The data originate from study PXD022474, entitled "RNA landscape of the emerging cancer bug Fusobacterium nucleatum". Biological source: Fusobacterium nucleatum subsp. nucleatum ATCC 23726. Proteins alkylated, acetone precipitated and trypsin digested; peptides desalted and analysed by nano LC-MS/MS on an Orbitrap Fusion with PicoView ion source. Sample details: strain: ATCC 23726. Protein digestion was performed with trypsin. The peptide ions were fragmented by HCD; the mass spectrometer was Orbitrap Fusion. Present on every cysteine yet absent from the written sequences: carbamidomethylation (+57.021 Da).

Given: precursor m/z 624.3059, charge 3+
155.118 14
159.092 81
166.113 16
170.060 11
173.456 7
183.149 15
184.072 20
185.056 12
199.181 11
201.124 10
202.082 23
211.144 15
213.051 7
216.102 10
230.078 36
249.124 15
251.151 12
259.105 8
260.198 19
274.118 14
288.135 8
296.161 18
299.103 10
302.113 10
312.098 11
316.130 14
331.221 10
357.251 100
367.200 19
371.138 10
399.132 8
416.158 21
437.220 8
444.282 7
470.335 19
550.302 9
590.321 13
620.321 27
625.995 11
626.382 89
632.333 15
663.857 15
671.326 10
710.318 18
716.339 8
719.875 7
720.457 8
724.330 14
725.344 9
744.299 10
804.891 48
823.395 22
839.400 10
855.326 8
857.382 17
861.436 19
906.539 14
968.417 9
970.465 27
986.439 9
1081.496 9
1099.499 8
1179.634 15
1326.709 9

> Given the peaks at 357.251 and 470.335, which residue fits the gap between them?
The gap equals 113.084 and corresponds to leucine or isoleucine (L/I), which has a residue mass of 113.084.

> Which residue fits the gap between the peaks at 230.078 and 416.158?
Difference 186.080, in line with tryptophan (W) (residue mass 186.079).

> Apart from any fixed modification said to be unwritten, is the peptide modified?
No, there is none to report.

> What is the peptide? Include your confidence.
NDWEFGSEGEHIIPLK
Chance of being right: 0.99

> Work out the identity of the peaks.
{"159.092": "W immonium", "202.082": "a2", "213.051": "b2-NH3", "230.078": "b2", "260.198": "y2", "357.251": "y3", "399.132": "b3-NH3", "416.158": "b3", "470.335": "y4", "590.321": "y11(2+)", "663.857": "y12(2+)", "906.539": "y8", "1179.634": "y11", "1326.709": "y12"}

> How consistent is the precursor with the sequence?
From the calculated m/z, 624.3039, an error of +3.3 ppm follows.

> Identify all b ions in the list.
b2 and b3.

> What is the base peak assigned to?
m/z 357.251 = y3; the last 3 residues (PLK), charge 1+.